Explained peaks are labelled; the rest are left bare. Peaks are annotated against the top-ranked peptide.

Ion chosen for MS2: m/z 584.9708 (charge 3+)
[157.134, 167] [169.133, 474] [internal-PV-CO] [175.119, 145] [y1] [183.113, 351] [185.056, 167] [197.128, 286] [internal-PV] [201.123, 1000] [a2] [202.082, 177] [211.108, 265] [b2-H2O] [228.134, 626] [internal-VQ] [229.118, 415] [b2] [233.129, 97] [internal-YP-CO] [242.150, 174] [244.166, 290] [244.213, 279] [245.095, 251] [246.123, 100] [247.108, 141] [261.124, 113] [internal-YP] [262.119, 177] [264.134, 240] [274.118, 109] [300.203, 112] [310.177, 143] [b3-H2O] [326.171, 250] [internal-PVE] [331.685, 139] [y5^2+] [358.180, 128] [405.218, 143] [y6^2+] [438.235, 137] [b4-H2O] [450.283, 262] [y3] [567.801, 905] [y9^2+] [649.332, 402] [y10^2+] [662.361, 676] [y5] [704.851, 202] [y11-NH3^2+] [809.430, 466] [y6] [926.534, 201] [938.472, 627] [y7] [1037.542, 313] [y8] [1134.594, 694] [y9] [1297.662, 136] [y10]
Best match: EVVQYPVEFPDKFR
How sure: confident
Alternative assignments: none in contention
Chemical formula: C83H121N19O23; Share of listed intensity explained: 74%; Backbone bonds with an ion: 9 of 13; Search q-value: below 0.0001; Source protein: Cdc48-like protein, putative (EHI_176970, C4LY22); Protein positions: 490-503

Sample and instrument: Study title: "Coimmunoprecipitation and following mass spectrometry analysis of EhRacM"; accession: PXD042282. organism=Entamoeba histolytica HM-1:IMSS. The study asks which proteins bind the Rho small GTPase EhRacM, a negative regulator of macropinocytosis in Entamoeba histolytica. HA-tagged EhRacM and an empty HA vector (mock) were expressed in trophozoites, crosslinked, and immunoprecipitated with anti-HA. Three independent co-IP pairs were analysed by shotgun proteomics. Sample conditions: strain: HM-1:IMSS; material: trophozoites; genotype: HA-EhRacM overexpression; treatment: DSP crosslinking; medium: BIS medium; extract: anti-HA co-immunoprecipitation eluate. Digestion protease: trypsin. Analysis was carried out on Orbitrap Fusion Lumos.